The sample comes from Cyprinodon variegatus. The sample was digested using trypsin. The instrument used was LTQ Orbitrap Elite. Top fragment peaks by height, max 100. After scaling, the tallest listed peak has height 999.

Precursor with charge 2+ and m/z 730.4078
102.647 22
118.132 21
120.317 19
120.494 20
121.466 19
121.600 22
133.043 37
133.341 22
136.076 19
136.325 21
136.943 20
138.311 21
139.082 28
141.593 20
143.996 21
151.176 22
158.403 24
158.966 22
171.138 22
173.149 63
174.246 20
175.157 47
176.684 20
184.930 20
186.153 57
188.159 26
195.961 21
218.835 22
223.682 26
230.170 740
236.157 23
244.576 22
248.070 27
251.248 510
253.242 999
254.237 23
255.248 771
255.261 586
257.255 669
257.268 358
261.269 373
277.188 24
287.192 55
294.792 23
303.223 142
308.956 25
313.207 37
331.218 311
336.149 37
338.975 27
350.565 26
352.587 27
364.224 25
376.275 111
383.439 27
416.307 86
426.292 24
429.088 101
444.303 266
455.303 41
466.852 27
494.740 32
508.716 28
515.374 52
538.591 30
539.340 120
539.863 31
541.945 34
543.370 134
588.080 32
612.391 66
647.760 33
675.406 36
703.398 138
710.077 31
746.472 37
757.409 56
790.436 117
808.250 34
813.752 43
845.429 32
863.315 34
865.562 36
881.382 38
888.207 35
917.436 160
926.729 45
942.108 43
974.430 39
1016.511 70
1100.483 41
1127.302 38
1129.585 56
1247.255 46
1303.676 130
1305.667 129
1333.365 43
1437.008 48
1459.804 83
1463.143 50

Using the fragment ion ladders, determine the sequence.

From precursor m/z 730.4078 and charge 2+, the neutral mass comes to 1458.801 Da.

y series (read from the C-terminus; start 19.018, water plus a proton):
y1 376.275: +357.257 = K(+229.16)
y2 539.340: +163.065 = Y
y4 757.409: +218.069 = a gap, perhaps A + M(+15.99), or M + S
y5 917.436: +160.027 = C(+57.02)
y6 1016.511: +99.075 = V
y7 1129.585: +113.074 = L/I
What remains between the final y ion and the whole peptide (MH+)? 330.22 = T with the terminal +229.16

b-ion series, N-terminus onward, starting at 1.007 (a proton):
b1 331.218: +330.211 = T with the terminal +229.16
b2 444.303: +113.085 = L/I
b3 543.370: +99.067 = V
b4 703.398: +160.028 = C(+57.02)
b5 790.436: +87.038 = S
Spacing between the final b ion and MH+ minus water: 651.36 = a stretch of undetermined residues

b 790.436 plus y 539.340 differs from the neutral mass plus two protons by 131.04 = M

With a calculated mass of 1458.798 Da, [TMT6plex]-TLVC[Carbamidomethyl]SMYK[TMT6plex] is the matched peptide. The masses do not tell L from I, so that choice is not read from the ladders.

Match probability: 99%
Annotated peaks: 376.275: y1, 539.340: y2, 757.409: y4, 917.436: y5, 1016.511: y6, 1129.585: y7, 331.218: b1, 444.303: b2, 543.370: b3, 703.398: b4, 790.436: b5, 426.292: b2-H2O, 303.223: a1, 416.307: a2, 515.374: a3, 675.406: a4, 1459.804: prec, 133.043: imm. C(cam), 136.076: imm. Y, 230.170: whole tag